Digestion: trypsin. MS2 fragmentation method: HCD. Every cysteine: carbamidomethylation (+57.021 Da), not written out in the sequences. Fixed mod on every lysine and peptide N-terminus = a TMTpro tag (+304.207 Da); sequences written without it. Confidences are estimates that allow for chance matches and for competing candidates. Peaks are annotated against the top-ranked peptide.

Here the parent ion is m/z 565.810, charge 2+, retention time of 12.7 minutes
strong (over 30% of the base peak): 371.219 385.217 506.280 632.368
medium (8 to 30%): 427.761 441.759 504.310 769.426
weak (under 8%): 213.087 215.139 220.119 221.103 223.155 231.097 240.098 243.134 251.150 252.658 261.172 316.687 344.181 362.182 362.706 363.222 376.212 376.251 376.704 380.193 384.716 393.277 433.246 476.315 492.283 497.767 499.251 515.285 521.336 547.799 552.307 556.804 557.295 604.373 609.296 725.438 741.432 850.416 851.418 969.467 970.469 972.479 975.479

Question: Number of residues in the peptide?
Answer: Number of residues: 7.

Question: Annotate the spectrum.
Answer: 499.25 y4+, 376.25 b1+ +A, 504.31 b2+ +Q, 632.37 b3+ +Q, 769.43 b4+ +H, 385.22 b4++, 441.76 b5++ +I, 506.28 b6++ +E, 231.10 y2-H2O+, 344.18 y3-H2O+, 609.30 y5-H2O+, 376.21 b4-H2O++, 376.70 b4-NH3++, 433.25 b5-NH3++, 497.77 b6-NH3++, 476.32 a2+, 604.37 a3+, 741.43 a4+, 556.80 precursor-H2O++, 557.30 precursor-NH3++, 215.14 int. IE-CO, 223.16 int. HI-CO, 243.13 int. IE, 251.15 int. HI, 362.18 int. HIE-H2O, 380.19 int. HIE

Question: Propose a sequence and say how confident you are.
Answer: AQQHIET [confident]

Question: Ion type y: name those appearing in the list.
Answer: y4.

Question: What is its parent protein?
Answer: Formin-binding protein 1 (Fnbp1, Q80TY0), residues 123 to 129.

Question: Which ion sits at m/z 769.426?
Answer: m/z 769.426 corresponds to b4+, i.e. the first 4 residues (AQQH), charge 1+.